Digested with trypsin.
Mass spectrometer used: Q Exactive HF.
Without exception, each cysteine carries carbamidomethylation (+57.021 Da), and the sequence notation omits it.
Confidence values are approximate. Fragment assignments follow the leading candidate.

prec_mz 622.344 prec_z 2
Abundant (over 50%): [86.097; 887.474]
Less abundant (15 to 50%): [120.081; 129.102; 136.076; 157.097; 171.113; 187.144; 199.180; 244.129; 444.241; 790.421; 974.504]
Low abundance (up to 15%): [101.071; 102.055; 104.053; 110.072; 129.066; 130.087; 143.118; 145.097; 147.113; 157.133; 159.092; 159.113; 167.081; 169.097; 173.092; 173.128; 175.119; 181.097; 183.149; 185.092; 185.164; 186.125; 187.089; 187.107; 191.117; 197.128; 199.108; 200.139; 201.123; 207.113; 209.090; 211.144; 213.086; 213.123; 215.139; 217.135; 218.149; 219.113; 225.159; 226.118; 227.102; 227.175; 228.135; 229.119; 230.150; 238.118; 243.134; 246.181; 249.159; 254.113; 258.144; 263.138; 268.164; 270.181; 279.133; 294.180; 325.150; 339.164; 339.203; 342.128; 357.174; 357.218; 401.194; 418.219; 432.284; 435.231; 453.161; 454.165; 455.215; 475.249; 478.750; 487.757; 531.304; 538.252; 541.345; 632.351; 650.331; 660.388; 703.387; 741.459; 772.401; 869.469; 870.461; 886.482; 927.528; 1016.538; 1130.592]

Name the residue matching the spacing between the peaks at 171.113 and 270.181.
The gap amounts to 99.068; the matching residue is valine (V) at residue mass 99.068.

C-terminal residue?
Arginine, symbol R.

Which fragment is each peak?
175.119: y1 +R, 418.219: y3 +GW, 531.304: y4 +L, 632.351: y5 +T, 703.387: y6 +A, 790.421: y7 +S, 887.474: y8 +P, 444.241: y8(2+), 974.504: y9 +S, 487.757: y9(2+), 1130.592: y11 +GV, 171.113: b2 +LG, 270.181: b3 +V, 401.194: y3-17, 869.469: y8-18, 435.231: y8-18(2+), 478.750: y9-18(2+), 339.203: b4-18, 143.118: a2, 129.102: internal GV-28, 145.097: internal AT-28, 157.097: internal GV, 159.113: internal VS-28, 167.081: internal SP-18, 169.097: internal VS-18, 173.092: internal AT, 185.092: internal SP, 187.107: internal VS, 187.144: internal TL-28, 197.128: internal TL-18, 215.139: internal TL, 226.118: internal GVS-18, 244.129: internal GVS, 357.174: internal PSAT, 86.097: imm. L/I, 159.092: imm. W

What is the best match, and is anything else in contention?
{"LGVSPSATLGWR": 0.99}

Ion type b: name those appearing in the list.
b2 and b3.

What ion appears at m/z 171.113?
The m/z 171.113 peak is b2, meaning the first 2 residues (LG), charge 1+.

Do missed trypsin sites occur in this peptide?
No missed sites.